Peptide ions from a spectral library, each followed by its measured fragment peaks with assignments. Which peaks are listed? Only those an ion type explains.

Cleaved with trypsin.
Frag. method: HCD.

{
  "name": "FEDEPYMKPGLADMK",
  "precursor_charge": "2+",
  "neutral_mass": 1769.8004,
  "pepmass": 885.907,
  "mz_values": [120.081, 129.103, 130.087, 136.076, 143.118, 147.114, 171.113, 227.103, 249.126, 261.124, 277.120, 278.155, 392.147, 625.825, 731.382, 859.474, 973.490, 1250.636],
  "intensity_values": [90, 60, 17, 100, 9, 33, 10, 15, 18, 12, 17, 16, 21, 10, 39, 11, 9, 23],
  "ann": ["Imm-F", "y1-H2O", "y1-NH3", "Imm-Y", "int(GL-CO)", "y1", "int(GL)", "int(EP)", "a2", "int(PY)", "b2", "y2", "b3", "y11++", "y7", "y8", "y9-NH3", "y11"]
}
How sure: near certain

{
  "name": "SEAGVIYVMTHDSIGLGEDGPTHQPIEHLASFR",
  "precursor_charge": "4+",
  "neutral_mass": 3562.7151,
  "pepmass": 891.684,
  "mz_values": [110.072, 136.076, 175.120, 189.088, 217.083, 228.135, 277.156, 288.120, 327.131, 345.142, 376.225, 416.216, 426.199, 444.210, 480.260, 730.402, 795.416, 859.444, 915.775, 945.961, 948.802, 1003.158, 1003.492, 1031.019, 1040.853, 1069.583, 1087.552, 1092.883, 1116.562, 1131.079, 1188.587, 1197.642, 1257.118, 1307.637, 1373.164],
  "intensity_values": [28, 11, 10, 84, 100, 20, 14, 21, 14, 32, 9, 21, 16, 21, 9, 14, 45, 9, 8, 23, 9, 17, 37, 28, 25, 81, 11, 10, 13, 16, 19, 19, 17, 17, 16],
  "ann": ["Imm-H", "Imm-Y", "y1", "a2", "b2", "int(AGV)", "int(IY)", "b3", "b4-H2O", "b4", "int(VIY)", "a5", "b5-H2O", "b5", "y4", "y6", "y14++", "y7", "y25+++", "y17++", "y26+++", "y27+++", "y27+++ isotope", "y19++", "y28+++", "y9", "y20++", "y30+++", "y31+++", "y21++", "b11", "y10", "y23++", "y24++", "y25++"]
}
How sure: near certain

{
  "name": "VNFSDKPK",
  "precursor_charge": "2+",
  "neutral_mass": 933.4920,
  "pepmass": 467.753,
  "mz_values": [120.081, 129.103, 130.087, 147.114, 214.120, 244.167, 574.325, 721.389, 835.426],
  "intensity_values": [52, 100, 21, 36, 13, 21, 11, 14, 10],
  "ann": ["Imm-F", "y1-H2O", "y1-NH3", "y1", "b2", "y2", "y5", "y6", "y7"]
}
How sure: near certain